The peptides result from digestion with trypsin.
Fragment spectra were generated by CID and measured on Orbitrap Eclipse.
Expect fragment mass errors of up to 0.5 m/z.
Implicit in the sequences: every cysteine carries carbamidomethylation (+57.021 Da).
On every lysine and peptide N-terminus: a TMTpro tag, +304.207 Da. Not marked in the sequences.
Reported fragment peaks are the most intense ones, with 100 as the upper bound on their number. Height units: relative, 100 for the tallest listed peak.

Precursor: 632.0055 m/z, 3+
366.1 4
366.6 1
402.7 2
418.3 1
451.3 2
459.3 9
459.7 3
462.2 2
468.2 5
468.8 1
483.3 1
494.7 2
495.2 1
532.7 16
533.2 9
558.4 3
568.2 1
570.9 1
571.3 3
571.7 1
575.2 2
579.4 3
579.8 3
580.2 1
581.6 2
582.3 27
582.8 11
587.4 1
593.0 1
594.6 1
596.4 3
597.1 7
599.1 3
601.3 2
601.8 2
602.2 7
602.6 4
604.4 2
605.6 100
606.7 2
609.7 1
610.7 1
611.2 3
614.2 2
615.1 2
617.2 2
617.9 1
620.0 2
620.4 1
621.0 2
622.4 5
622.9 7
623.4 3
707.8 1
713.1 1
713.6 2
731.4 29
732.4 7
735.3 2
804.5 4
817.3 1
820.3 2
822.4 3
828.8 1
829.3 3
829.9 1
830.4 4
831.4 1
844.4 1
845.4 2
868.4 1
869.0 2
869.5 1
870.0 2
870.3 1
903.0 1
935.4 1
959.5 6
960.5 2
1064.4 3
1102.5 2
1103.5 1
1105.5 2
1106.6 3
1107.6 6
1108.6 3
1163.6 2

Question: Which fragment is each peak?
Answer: y7++ = 366.1, y4 = 462.2, b7++ = 532.7, y5 = 533.2, b8++ = 582.3, y7 = 731.4, y7 isotope = 732.4, b4 = 735.3, b5 = 822.4, y8 = 830.4, y8 isotope = 831.4, y9 = 959.5, y9 isotope = 960.5, b7 = 1064.4, b8 = 1163.6

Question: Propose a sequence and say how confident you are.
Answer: NMNASIEVPTATSVR [confident, 99%]

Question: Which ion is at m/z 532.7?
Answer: Ion b7++ is the peak at m/z 532.7: the first 7 residues (NMNASIE), charge 2+.